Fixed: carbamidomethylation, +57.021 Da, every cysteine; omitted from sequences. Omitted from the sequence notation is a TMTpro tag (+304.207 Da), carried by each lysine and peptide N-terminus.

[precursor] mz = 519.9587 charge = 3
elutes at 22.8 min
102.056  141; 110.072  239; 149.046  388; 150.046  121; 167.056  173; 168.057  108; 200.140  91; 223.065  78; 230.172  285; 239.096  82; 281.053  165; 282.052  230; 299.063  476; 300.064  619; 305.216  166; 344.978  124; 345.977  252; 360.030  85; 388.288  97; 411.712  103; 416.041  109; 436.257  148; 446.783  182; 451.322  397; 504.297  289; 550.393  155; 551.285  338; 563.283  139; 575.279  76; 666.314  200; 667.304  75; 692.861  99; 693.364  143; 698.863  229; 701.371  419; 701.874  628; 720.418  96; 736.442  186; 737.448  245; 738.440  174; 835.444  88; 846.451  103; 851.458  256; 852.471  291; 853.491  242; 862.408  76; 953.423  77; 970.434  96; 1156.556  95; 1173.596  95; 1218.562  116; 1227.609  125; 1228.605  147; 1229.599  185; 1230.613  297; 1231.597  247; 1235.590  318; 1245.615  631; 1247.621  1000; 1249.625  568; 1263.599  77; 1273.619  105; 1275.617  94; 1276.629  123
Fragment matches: immonium E 102.056, tag ion 305.216, b4(2+) 411.712, b1 436.257, y5(2+) 446.783, y1 451.322, y6(2+) 504.297, y2 550.393, b2 551.285, b3 666.314, b5-17 862.408
Potential peptides:
  MDDRGEVK (prob. 99%)
Modifications: only the fixed ones; Elemental formula: C53[13C]14H114N14[15N]4O21S; Monoisotopic mass: 1556.8478 Da; Precursor mass error: +4.2 ppm; Explained intensity: 16%; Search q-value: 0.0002; Protein match: Regulator of MON1-CCZ1 complex (Rmc1, Q8VC42); Residues: 61-68; Protein's organism: Mus musculus; Neutral mass: 1556.854 Da; Order not fixed by the main ion series: G5-E6

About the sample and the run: Source species: Mus musculus. Conditions of this sample: material: medial prefrontal cortex. Digest: trypsin. Tandem mass spectra were obtained on Orbitrap Fusion Lumos.